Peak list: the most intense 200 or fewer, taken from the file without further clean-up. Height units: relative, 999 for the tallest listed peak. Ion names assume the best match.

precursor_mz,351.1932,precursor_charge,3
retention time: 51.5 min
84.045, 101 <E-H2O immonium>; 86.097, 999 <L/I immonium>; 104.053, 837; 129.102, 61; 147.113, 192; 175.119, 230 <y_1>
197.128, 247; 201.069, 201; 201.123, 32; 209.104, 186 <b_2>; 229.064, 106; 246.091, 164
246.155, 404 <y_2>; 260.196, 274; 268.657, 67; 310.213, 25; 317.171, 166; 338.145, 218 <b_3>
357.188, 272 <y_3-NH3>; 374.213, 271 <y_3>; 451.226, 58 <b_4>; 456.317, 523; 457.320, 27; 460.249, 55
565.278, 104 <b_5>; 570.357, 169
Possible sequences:
1) AHELNLQAR (99%)
PTMs: none
Chemical formula: C44H74N16O14
Calculated mass: 1050.5570 Da
Intensity explained: 47%
Bonds covered: 7 of 8
Residues whose order the peaks leave open: A1-H2

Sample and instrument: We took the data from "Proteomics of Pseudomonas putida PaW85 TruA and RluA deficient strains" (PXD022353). Source species: Pseudomonas putida KT2440. Sample details: strain: PaW85 (KT2440 isogenic); material: whole cells; genotype: wild type; medium: M9 glucose + casamino acids; time: mid-log phase. The proteins were cleaved with trypsin. Source instrument: LTQ Orbitrap XL.